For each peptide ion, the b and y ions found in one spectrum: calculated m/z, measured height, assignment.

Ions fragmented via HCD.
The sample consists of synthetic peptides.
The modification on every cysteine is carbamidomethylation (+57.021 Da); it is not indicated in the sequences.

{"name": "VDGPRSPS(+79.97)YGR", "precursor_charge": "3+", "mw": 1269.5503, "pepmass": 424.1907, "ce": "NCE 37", "peak_mz": [175.119, 215.103, 232.140, 395.204], "rel_int": [999, 260, 180, 320], "label": ["y1", "b2", "y2", "y3"]}

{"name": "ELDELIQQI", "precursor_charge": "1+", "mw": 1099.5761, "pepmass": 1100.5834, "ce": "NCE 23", "peak_mz": [260.160, 358.161, 388.219, 487.203, 501.303, 600.288, 614.387, 713.372, 743.430, 841.430, 858.457, 969.489], "rel_int": [120, 140, 619, 150, 250, 869, 120, 979, 70, 739, 120, 999], "label": ["y2", "b3", "y3", "b4", "y4", "b5", "y5", "b6", "y6", "b7", "y7", "b8"]}

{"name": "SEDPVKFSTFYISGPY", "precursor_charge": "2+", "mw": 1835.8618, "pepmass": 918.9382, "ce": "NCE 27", "peak_mz": [182.081, 217.082, 279.134, 332.109, 336.155, 423.187, 429.162, 528.230, 536.271, 651.306, 656.325, 699.335, 753.387, 803.393, 890.425, 991.473, 1138.542, 1301.605, 1309.646, 1414.689, 1501.721, 1558.742], "rel_int": [10, 20, 999, 30, 320, 230, 20, 30, 80, 20, 20, 50, 30, 40, 30, 20, 80, 90, 10, 130, 70, 90], "label": ["y1", "b2", "y2", "b3", "y3", "y4", "b4", "b5", "y5", "b11++", "b6", "y6", "y13++", "b7", "b8", "b9", "b10", "b11", "y11", "b12", "b13", "b14"]}

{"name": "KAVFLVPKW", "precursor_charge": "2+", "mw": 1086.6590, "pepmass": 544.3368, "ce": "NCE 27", "peak_mz": [200.139, 205.097, 299.208, 333.192, 430.245, 442.292, 446.276, 529.313, 559.360, 642.397, 658.429, 755.481, 789.466, 883.576, 888.534, 959.571], "rel_int": [70, 290, 140, 100, 899, 20, 80, 150, 210, 90, 999, 70, 180, 140, 180, 170], "label": ["b2", "y1", "b3", "y2", "y3", "b8++", "b4", "y4", "b5", "y5", "b6", "b7", "y6", "b8", "y7", "y8"]}

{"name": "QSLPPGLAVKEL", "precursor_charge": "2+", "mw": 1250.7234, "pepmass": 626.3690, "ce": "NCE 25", "peak_mz": [132.102, 216.098, 261.145, 329.182, 389.239, 426.235, 462.282, 488.308, 518.824, 559.345, 560.822, 693.393, 729.451, 764.430, 826.503, 863.499, 923.556, 991.594, 1036.640, 1123.672], "rel_int": [60, 150, 20, 270, 140, 20, 629, 40, 40, 100, 60, 30, 30, 20, 210, 80, 999, 20, 110, 20], "label": ["y1", "b2", "y2", "b3", "y3", "b4", "y9++", "y4", "y10++", "y5", "b11++", "b7", "y7", "b8", "y8", "b9", "y9", "b10", "y10", "y11"]}

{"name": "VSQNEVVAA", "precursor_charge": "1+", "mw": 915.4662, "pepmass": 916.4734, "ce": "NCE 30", "peak_mz": [187.108, 315.166, 429.209, 558.252, 657.320, 756.389, 827.426], "rel_int": [60, 170, 290, 999, 589, 150, 50], "label": ["b2", "b3", "b4", "b5", "b6", "b7", "b8"]}

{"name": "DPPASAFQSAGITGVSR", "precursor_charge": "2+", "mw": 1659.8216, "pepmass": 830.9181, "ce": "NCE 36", "peak_mz": [175.119, 213.087, 262.151, 310.140, 381.177, 418.241, 519.289, 539.246, 632.373, 686.314, 689.394, 760.431, 773.405, 847.463, 975.522, 1122.590, 1193.627, 1280.659, 1351.696, 1448.749], "rel_int": [170, 500, 140, 450, 190, 160, 210, 110, 50, 100, 300, 270, 220, 729, 609, 789, 440, 729, 330, 999], "label": ["y1", "b2", "y2", "b3", "b4", "y4", "y5", "b6", "y6", "b7", "y7", "y8", "y16++", "y9", "y10", "y11", "y12", "y13", "y14", "y15"]}

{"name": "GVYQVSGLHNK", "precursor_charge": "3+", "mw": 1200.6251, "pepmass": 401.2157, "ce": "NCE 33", "peak_mz": [131.081, 147.113, 157.097, 199.611, 261.156, 284.664, 328.180, 377.714, 398.215, 511.299, 568.320, 655.352, 754.421, 882.479], "rel_int": [30, 500, 280, 20, 450, 60, 240, 30, 639, 100, 320, 999, 699, 30], "label": ["y2++", "y1", "b2", "y3++", "y2", "y5++", "y6++", "y7++", "y3", "y4", "y5", "y6", "y7", "y8"]}

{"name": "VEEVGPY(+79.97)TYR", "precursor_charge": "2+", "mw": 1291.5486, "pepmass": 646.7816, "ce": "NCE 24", "peak_mz": [175.119, 229.118, 358.161, 390.160, 418.671, 439.230, 457.229, 468.205, 514.251, 532.726, 597.247, 779.312, 836.334, 935.402, 1064.445, 1193.487], "rel_int": [10, 310, 450, 80, 220, 20, 180, 80, 50, 110, 40, 270, 999, 230, 150, 10], "label": ["y1", "b2", "b3", "y5++", "y6++", "y3", "b4", "y7++", "b5", "y8++", "y9++", "y5", "y6", "y7", "y8", "y9"]}

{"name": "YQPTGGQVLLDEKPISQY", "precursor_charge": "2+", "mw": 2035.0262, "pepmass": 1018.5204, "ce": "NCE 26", "peak_mz": [292.129, 310.140, 397.172, 490.230, 607.309, 732.331, 735.404, 773.909, 831.400, 863.954, 864.446, 872.959, 927.983, 936.989, 944.484, 979.473, 1057.568, 1092.557, 1172.595, 1205.641, 1301.637, 1304.710, 1489.790, 1546.811, 1744.912], "rel_int": [230, 20, 50, 10, 130, 10, 50, 20, 40, 80, 170, 999, 40, 20, 50, 90, 40, 100, 20, 120, 20, 40, 30, 40, 90], "label": ["b2", "y2", "y3", "b4", "y5", "b7", "y6", "y14++", "b8", "b16++", "y7", "y16++", "b17++", "y17++", "b9", "y8", "b10", "y9", "b11", "y10", "b12", "y11", "y13", "y14", "y16"]}